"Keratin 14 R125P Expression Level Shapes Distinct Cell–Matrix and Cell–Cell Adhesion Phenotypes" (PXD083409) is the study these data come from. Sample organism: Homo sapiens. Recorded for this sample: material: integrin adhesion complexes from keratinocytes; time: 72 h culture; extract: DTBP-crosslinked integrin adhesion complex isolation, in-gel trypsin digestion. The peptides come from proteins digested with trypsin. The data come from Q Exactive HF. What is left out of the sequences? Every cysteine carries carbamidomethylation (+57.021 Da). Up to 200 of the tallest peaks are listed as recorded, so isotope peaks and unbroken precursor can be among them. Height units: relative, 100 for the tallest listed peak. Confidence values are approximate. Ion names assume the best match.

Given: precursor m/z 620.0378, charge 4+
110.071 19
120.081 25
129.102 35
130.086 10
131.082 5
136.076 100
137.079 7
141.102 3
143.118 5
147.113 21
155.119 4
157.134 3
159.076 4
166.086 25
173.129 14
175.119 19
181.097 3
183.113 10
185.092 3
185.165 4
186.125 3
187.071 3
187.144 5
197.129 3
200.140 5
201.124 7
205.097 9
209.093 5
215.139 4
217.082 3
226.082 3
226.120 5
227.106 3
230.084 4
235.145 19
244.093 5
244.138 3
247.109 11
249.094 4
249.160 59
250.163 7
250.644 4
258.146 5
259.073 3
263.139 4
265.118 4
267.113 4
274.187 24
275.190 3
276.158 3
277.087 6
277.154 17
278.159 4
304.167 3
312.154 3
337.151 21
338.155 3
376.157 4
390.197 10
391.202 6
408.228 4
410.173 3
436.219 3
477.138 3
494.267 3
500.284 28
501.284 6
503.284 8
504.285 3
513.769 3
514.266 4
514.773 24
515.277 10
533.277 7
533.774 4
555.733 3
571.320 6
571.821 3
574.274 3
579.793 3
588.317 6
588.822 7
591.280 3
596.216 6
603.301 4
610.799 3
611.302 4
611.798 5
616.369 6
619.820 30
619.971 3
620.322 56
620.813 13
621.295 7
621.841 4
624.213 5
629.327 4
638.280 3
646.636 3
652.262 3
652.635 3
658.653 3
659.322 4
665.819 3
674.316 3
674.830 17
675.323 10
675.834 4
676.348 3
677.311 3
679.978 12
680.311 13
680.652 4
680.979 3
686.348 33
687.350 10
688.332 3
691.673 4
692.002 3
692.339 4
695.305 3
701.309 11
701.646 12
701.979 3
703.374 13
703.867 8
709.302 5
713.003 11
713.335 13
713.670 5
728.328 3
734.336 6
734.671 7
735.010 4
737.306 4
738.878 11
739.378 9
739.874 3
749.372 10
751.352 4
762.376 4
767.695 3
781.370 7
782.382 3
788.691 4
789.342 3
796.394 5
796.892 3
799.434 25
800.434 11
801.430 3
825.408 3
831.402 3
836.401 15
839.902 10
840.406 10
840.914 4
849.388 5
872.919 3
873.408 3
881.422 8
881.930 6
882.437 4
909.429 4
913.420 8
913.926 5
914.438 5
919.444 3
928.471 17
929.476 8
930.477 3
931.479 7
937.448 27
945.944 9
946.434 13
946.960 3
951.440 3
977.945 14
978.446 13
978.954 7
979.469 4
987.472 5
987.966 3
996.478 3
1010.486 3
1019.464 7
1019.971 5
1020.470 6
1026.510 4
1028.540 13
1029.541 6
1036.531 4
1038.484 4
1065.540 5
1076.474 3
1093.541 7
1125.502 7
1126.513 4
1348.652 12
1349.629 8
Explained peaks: 175.119 is y1; 274.187 is y2; 500.284 is y4; 250.644 is y4(2+); 629.327 is y5; 686.348 is y6; 799.434 is y7; 928.471 is y8; 1065.540 is y9; 533.277 is y9(2+); 1348.652 is y12; 674.830 is y12(2+); 738.878 is y13(2+); 796.394 is y14(2+); 839.902 is y15(2+); 913.420 is y16(2+); 977.945 is y17(2+); 701.309 is y18(3+); 734.336 is y19(3+); 788.691 is y20(3+); 277.154 is b2; 665.819 is y12-H2O(2+); 831.402 is y15-NH3(2+); 881.422 is y16-CH4SO(2+); 945.944 is y17-CH4SO(2+); 249.160 is a2; 159.076 is GE-CO internal; 187.071 is GE internal; 235.145 is YV-CO internal; 247.109 is VM(+15.99) internal; 259.073 is M(+15.99)E-H2O internal; 263.139 is YV internal; 277.087 is M(+15.99)E internal; 376.157 is VM(+15.99)E internal; 410.173 is YVM(+15.99) internal; 110.071 is imm(H); 136.076 is imm(Y); 137.079 is imm(Y)+i; 250.163 is a2+i; 275.190 is y2+i; 278.159 is b2+i; 501.284 is y4+i; 533.774 is y9(2+)+i; 687.350 is y6+i; 701.646 is y18(3+)+i; 701.979 is y18(3+)+2i; 734.671 is y19(3+)+i; 735.010 is y19(3+)+2i; 739.378 is y13(2+)+i; 739.874 is y13(2+)+2i; 796.892 is y14(2+)+i; 800.434 is y7+i; 801.430 is y7+2i; 840.406 is y15(2+)+i; 840.914 is y15(2+)+2i; 881.930 is y16-CH4SO(2+)+i; 882.437 is y16-CH4SO(2+)+2i; 913.926 is y16(2+)+i; 929.476 is y8+i; 930.477 is y8+2i; 978.446 is y17(2+)+i; 978.954 is y17(2+)+2i
Putative peptide: LYVM(+15.99)EM(+15.99)SDKPGEHELGEPEVR
Assignment confidence: confident
Other candidates: none in contention
Calculated mass: 2476.1250 Da
Matched intensity: 43%
Protein's organism: Homo sapiens
Precursor neutral mass: 2476.122 Da